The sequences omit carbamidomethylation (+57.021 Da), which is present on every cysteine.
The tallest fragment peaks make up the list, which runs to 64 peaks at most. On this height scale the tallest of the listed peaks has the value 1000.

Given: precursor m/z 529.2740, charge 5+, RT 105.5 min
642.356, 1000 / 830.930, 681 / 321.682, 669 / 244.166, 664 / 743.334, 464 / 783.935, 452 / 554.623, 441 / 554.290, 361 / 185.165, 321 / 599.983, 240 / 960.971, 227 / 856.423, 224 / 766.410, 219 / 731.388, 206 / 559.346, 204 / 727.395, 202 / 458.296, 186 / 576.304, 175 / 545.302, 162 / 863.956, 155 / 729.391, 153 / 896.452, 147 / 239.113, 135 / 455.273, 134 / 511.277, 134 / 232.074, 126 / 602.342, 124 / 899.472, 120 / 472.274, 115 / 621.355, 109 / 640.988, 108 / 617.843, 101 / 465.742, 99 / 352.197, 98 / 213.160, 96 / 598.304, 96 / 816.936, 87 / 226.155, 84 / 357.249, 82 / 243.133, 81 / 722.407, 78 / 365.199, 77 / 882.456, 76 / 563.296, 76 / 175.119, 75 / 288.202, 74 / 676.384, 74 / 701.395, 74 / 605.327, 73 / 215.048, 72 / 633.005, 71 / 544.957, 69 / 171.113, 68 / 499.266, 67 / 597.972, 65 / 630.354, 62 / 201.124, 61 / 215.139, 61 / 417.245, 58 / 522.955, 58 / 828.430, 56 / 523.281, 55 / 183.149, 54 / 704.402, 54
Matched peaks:
830.930	b14^2
244.166	y2
554.623	b14^3 M+1
554.290	b14^3
960.971	b16^2
766.410	b13^2
731.388	b6
559.346	y5
458.296	y4
896.452	b15^2
455.273	b4
511.277	b13^3
602.342	b5
640.988	b16^3
617.843	b10^2
598.304	b15^3 M+1
226.155	y2-H2O
357.249	y3
722.407	y6
597.972	b15^3
828.430	b7
704.402	y6-H2O
Putative peptide: RQGIFEPHRLPAEEMEYTTLPK, probability 0.99
Modifications: none
Share of listed intensity explained: 40%
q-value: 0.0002
From protein: Fructose-1,6-bisphosphate aldolase/phosphatase (fbp, O67659)
Precursor neutral mass: 2641.334 Da
Order not shown by the fragments: R1-I4, H8-L10, P11-E13, P21-K22
Probable co-eluting peptide: THLFEDLSPQELR, 3+, precursor 528.94. Ions: y1 175.119, b2 239.113, y2 288.202, b3 352.197, y3 417.245, b4 499.266, y4 545.302, y5 642.356, y6 729.391, b6 743.334, b7 856.423

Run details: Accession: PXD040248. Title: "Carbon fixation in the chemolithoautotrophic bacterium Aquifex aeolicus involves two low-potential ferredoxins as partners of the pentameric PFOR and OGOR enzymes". The biological material was derived from Aquifex aeolicus. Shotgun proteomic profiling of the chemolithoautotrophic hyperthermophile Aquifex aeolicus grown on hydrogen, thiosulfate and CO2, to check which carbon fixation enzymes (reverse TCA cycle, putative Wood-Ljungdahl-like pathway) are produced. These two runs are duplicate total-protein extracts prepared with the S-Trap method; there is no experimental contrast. Experimental condition: strain: VF5; material: cells; medium: SME mineral medium with H2/CO2 and thiosulfate; time: late exponential phase; extract: soluble fraction. The digestion used trypsin. The fragmentation method was HCD, and the measurements were made on Q Exactive.